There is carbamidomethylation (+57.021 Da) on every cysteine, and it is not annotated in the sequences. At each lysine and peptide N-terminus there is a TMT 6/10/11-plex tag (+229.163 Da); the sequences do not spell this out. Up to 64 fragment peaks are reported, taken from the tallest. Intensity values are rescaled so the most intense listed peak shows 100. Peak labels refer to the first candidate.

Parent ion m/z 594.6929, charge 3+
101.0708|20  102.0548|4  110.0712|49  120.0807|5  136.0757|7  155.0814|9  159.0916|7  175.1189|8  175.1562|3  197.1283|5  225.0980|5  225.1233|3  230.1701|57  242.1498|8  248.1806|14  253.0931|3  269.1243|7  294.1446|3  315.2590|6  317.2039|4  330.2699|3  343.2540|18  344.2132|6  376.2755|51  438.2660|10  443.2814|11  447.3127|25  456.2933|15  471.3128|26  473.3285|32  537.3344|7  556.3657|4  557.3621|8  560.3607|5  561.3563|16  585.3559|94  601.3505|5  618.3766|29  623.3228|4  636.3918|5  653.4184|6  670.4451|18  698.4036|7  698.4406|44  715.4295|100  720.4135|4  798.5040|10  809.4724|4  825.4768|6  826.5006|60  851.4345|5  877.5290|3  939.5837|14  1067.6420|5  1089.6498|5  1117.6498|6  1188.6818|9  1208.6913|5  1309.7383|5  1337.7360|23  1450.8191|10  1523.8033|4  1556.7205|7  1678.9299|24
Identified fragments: 101.0708 -> immonium Q; 155.0814 -> internal PG; 230.1701 -> cleaved tag; 242.1498 -> internal LQ; 269.1243 -> internal PGN; 315.2590 -> a1; 343.2540 -> b1; 376.2755 -> y1; 447.3127 -> y2; 471.3128 -> b2; 557.3621 -> a3; 561.3563 -> y3; 585.3559 -> b3; 601.3505 -> y4-NH3; 618.3766 -> y4; 670.4451 -> a4; 698.4036 -> y5-NH3; 698.4406 -> b4; 715.4295 -> y5; 720.4135 -> y11²⁺; 798.5040 -> a5; 809.4724 -> b5-NH3; 826.5006 -> b5; 939.5837 -> b6; 1067.6420 -> b7
Interpretation: LQNLQLQPGNAK
Est. probability: 99%
Also possible: none close
PTMs: only the fixed ones; Protein: Sterol carrier protein 2 (SCP2, P22307); Taxon: Homo sapiens; Measured neutral mass: 1781.057 Da; Order not shown by the fragments: none

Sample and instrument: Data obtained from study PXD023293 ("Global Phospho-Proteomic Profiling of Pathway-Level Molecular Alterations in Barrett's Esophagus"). Source species: Homo sapiens. Conditions of this sample: material: esophageal biopsy; multiplexed: Barrett's esophagus, paired adjacent normal and non-Barrett's control biopsies. enzyme=trypsin. Instrument | Q Exactive HF-X. Where isotope peaks gave a fragment's charge, it was converted to its singly charged m/z.